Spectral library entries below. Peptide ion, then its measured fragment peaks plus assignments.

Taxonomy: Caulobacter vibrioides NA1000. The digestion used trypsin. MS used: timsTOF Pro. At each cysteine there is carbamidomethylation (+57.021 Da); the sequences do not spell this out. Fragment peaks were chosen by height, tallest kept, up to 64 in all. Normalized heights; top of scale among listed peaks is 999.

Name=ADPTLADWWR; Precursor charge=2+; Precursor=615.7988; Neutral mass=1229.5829
#Product m/z	relative abundance	label
294.185	27
302.107	17
312.193	77	int(PTL)
314.137	14	int(DPT)
326.170	12
344.172	18	y2-NH3
345.223	24
355.230	32
355.238	37
361.200	94	y2
367.162	63	b4-H2O
383.227	14	int(PTLA)
385.178	32
397.217	11
401.200	15
409.210	14
415.618	11
422.702	16
427.219	16	int(DPTL)
441.693	11
452.251	11
470.226	12
474.748	11
480.213	11
480.243	49	b5-H2O
498.254	88	b5
500.757	13
513.225	24
513.753	14
514.727	13
514.772	19
547.277	276	y3
569.294	39	b6
571.274	21	y9-H2O²⁺
580.790	16
589.782	11
604.732	12
607.789	11
662.306	319	y4
684.324	16	b7
696.343	10
716.313	16	y5-NH3
733.342	615	y5
756.357	12
773.270	11
829.396	21	y6-NH3
846.427	424	y6
846.457	12
852.390	13	b8-H2O
872.394	13
903.455	15
929.468	59	y7-H2O
947.475	311	y7
948.446	15
957.459	110
1026.527	30
1044.524	61
1044.527	999	y8
Est. probability: 99%

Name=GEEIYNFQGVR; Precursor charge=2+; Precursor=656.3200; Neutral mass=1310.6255
#Product m/z	relative abundance	label
214.087	15
215.135	34
243.130	15
250.120	12
259.092	21	int(EE)
288.119	13	a3
316.102	45
316.113	327	b3
319.135	19
331.209	100	y3
341.186	17
343.144	17
385.136	16
389.188	21
394.159	34
395.122	20
401.203	70	a4
406.192	20
411.188	20	b4-H2O
425.182	24	int(YNF)
429.199	85	b4
434.156	62
441.253	23
443.248	15
459.268	145	y4
479.174	21
490.754	14
518.268	15
525.229	14
527.738	14
548.243	16
556.238	15
560.215	13
564.272	23
569.364	13
592.260	42	b5
593.216	19
599.828	29
606.337	274	y5
610.265	26
647.311	23	precursor-H2O²⁺
649.297	29
661.290	14
662.323	15
671.275	13
689.268	19
689.286	15
703.350	66	y6-NH3
706.298	16	b6
720.379	541	y6
721.366	69
731.347	27
740.299	12
771.381	14
866.417	97	y7-NH3
883.442	999	y7
885.495	12
894.416	18
895.429	23
996.527	248	y8
1019.455	15
1125.561	72
1125.573	28	y9
1293.611	49
Est. probability: 99%

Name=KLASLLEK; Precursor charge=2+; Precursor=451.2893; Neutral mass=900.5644
#Product m/z	relative abundance	label
225.160	19	b2-NH3
258.143	35	y2-H2O
258.151	20
266.923	19
272.160	185	int(LAS)
276.153	55	y2
314.210	24	int(SLL)
339.238	52
340.220	27
353.216	28
356.182	21
357.248	31
367.234	75
372.171	26
383.198	37
385.248	78
389.238	175	y3
399.218	20
400.259	33	b4
413.242	27
420.725	31
426.317	22
427.263	24
433.778	29
435.299	28
443.251	62	int(SLLE)
453.331	19
468.309	26
470.285	20
470.334	60
477.320	27
478.295	69
480.317	69
485.345	31	a5
486.295	20
496.282	28
496.318	108	b5-NH3
497.324	119
502.311	23
502.324	28	y4
503.324	35
513.340	99	b5
514.282	35
524.302	24
557.348	19
571.343	41	y5-H2O
582.414	31
589.354	215	y5
589.382	19
598.427	72	a6
608.417	37	b6-H2O
609.387	29	b6-NH3
626.420	36	b6
627.431	101
642.385	76	y6-H2O
660.393	999	y6
670.375	27
738.454	41
755.465	157	b7
773.476	748	y7
783.460	62
807.410	19
884.549	106
901.577	186	precursor
Est. probability: 99%

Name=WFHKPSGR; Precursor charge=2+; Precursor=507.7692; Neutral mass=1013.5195
#Product m/z	relative abundance	label
232.138	17	y2
243.145	17
244.109	18
257.136	29
257.157	16
257.169	21
266.160	35	int(HK)
268.109	19
275.176	24
285.135	19	int(FH)
289.135	23
306.159	50	a2
317.130	18
341.194	155	y6²⁺
346.186	42
350.106	16
386.206	33
386.228	21
399.198	51	y4-NH3
405.721	18	y7-H2O²⁺
413.228	31	int(FHK)
416.226	530	y4
420.226	22
426.195	20
430.634	18
443.251	18
450.567	18
453.198	18	b3-H2O
471.210	163	b3
472.226	16
472.239	19
473.946	17
477.265	16
479.252	25
484.236	23
490.750	41
497.260	19
498.253	16
499.257	142	precursor-NH3²⁺
515.271	135
526.319	18	y5-H2O
527.291	32	y5-NH3
544.319	347	y5
556.313	35
572.307	25
582.282	55	b4-NH3
591.824	33
599.313	32	b4
629.335	18
681.378	218	y6
713.374	67
729.360	20
741.367	151
759.411	28
809.403	29
827.441	68
828.447	98	y7
841.430	35
859.440	29
869.426	100
870.408	24
969.511	97
997.506	261
1014.531	999	precursor
Est. probability: 99%